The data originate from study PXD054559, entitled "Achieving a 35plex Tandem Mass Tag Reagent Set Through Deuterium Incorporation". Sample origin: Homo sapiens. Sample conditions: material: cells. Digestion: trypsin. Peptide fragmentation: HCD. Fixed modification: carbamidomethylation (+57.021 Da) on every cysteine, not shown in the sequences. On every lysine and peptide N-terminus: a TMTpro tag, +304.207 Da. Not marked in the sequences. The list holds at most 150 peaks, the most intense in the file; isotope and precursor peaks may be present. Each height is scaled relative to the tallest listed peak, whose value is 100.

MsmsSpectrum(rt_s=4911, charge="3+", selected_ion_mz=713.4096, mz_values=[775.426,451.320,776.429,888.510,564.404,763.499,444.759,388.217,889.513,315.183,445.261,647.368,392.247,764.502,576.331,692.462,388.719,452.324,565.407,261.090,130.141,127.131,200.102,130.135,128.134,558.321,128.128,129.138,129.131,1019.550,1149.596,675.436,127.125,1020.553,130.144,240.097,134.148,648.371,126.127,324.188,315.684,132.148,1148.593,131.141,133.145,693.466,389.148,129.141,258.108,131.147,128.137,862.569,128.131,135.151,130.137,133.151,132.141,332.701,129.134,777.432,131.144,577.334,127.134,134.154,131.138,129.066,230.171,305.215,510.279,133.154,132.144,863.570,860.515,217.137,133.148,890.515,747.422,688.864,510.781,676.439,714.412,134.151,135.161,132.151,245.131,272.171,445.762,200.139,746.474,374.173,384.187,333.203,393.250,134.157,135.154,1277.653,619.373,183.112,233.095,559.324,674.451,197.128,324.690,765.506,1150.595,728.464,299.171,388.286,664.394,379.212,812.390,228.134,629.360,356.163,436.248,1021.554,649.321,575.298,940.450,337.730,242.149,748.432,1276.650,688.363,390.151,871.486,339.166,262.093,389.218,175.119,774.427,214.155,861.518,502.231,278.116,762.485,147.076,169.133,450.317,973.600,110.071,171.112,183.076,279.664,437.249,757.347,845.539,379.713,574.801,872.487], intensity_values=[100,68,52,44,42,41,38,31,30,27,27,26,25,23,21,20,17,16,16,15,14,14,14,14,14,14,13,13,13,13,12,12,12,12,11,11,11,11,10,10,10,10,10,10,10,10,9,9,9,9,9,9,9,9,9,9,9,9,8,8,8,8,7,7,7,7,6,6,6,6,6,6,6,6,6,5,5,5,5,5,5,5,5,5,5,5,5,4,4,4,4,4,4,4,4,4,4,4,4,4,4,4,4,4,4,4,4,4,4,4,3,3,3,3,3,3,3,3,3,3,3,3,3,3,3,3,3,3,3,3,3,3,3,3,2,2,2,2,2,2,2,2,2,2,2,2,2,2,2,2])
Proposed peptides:
* SPSAQLMEQVAQLK, 99%
Modifications: only the fixed ones | Elemental formula: C81[13C]14H162N20[15N]4O28S | Monoisotopic mass: 2137.2062 Da | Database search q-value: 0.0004 | Source protein: Dynactin subunit 1 (DCTN1, Q14203) | Location: 1180-1193 | Taxon: Homo sapiens | Measured neutral mass: 2137.207 Da
Ions assigned:
ion	m/z
b5	775.426
y1	451.320
b5 isotope	776.429
b6	888.510
y2	564.404
y4	763.499
b6 isotope	889.513
b4	647.368
b1	392.247
y4 isotope	764.502
b3	576.331
y3	692.462
y1 isotope	452.324
y2 isotope	565.407
ME internal	261.090
reporter ion	130.141
reporter ion	127.131
AQ internal	200.102
reporter ion	130.135
reporter ion	128.134
b3-H2O	558.321
reporter ion	128.128
reporter ion	129.138
reporter ion	129.131
b7	1019.550
b8 isotope	1149.596
y3-NH3	675.436
reporter ion	127.125
b7 isotope	1020.553
reporter ion	130.144
EQ-H2O internal	240.097
reporter ion	134.148
b4 isotope	648.371
reporter ion	126.127
reporter ion	132.148
b8	1148.593
reporter ion	131.141
reporter ion	133.145
y3 isotope	693.466
MEQ internal	389.148
reporter ion	129.141
EQ internal	258.108
reporter ion	131.147
reporter ion	128.137
y5	862.569
reporter ion	128.131
reporter ion	135.151
reporter ion	130.137
reporter ion	133.151
reporter ion	132.141
reporter ion	129.134
b5 2nd isotope	777.432
reporter ion	131.144
b3 isotope	577.334
reporter ion	127.134
reporter ion	134.154
reporter ion	131.138
tag ion	305.215
reporter ion	133.154
reporter ion	132.144
y5 isotope	863.570
a6	860.515
LM-CO internal	217.137
reporter ion	133.148
b6 2nd isotope	890.515
y3-NH3 isotope	676.439
reporter ion	134.151
reporter ion	135.161
reporter ion	132.151
LM internal	245.131
QV-CO internal	200.139
y4-NH3	746.474
LME internal	374.173
PSAQ internal	384.187
b1 isotope	393.250
reporter ion	134.157
reporter ion	135.154
b9 isotope	1277.653
a4	619.373
ME-CO internal	233.095
b3-H2O isotope	559.324
y3-H2O	674.451
y4 2nd isotope	765.506
b8 2nd isotope	1150.595
QVA internal	299.171
QV internal	228.134
b4-H2O	629.360
LME-H2O internal	356.163
b7 2nd isotope	1021.554
QL internal	242.149
b9	1276.650
MEQ internal isotope	390.151
b6-NH3	871.486
ME internal isotope	262.093
QL-CO internal	214.155
a6 isotope	861.518
QLME internal	502.231
y6-NH3	973.600
VA internal	171.112
y5-NH3	845.539
b6-NH3 isotope	872.487